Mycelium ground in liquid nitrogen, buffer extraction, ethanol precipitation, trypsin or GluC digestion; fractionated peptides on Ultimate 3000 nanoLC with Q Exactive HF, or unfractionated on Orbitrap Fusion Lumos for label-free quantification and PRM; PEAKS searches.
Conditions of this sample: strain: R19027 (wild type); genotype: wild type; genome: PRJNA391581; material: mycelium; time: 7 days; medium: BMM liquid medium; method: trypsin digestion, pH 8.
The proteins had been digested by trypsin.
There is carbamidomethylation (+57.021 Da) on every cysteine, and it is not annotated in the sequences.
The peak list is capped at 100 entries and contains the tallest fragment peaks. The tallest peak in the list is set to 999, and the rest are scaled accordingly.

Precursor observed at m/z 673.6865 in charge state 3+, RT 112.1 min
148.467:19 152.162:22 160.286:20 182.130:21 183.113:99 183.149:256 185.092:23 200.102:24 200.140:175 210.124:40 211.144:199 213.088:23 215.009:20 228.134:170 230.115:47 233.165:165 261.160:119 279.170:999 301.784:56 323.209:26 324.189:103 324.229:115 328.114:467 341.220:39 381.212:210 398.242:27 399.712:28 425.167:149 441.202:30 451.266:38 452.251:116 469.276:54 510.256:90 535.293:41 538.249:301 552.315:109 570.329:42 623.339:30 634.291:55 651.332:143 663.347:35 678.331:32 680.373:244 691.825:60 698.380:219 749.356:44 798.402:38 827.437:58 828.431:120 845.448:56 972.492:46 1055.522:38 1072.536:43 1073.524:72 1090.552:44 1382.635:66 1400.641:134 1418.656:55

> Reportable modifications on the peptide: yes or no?
None.

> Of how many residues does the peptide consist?
Its length is 19 residues.

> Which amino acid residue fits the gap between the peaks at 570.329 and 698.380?
The step is 128.051; glutamine (Q) has residue mass 128.059 and matches it.

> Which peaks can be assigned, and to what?
y2 +FL: 279.17
b2 +QV: 228.13
b3 +L: 341.22
b4 +G: 398.24
b5 +A: 469.28
b6 +T: 570.33
b7 +Q: 698.38
b8 +F: 845.45
b11 +SGT: 1090.55
y2-H2O: 261.16
b2-H2O: 210.12
b3-H2O: 323.21
b3-NH3: 324.19
b4-NH3: 381.21
b5-H2O: 451.27
b5-NH3: 452.25
b6-H2O: 552.32
b7-H2O: 680.37
b8-H2O: 827.44
b8-NH3: 828.43
b10-NH3: 972.49
b11-H2O: 1072.54
b11-NH3: 1073.52
b14-NH3: 1400.64
a2: 200.14
internal PI-CO: 183.15
internal PD-CO: 185.09
internal PI: 211.14
internal PD: 213.09
internal TQ: 230.12
internal PII: 324.23
internal PDD: 328.11
internal PDDP: 425.17
internal PDDPI: 538.25
internal PDDPII: 651.33

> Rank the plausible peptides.
QVLGATQFSGTPDDPIIFL (prob. 99%)

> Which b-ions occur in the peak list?
b2, b3, b4, b5, b6, b7, b8 and b11.

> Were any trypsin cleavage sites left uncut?
No missed sites.

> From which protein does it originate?
Glutaminase A (SMACR_02525, A0A8S8ZQD4), residues 369 to 387.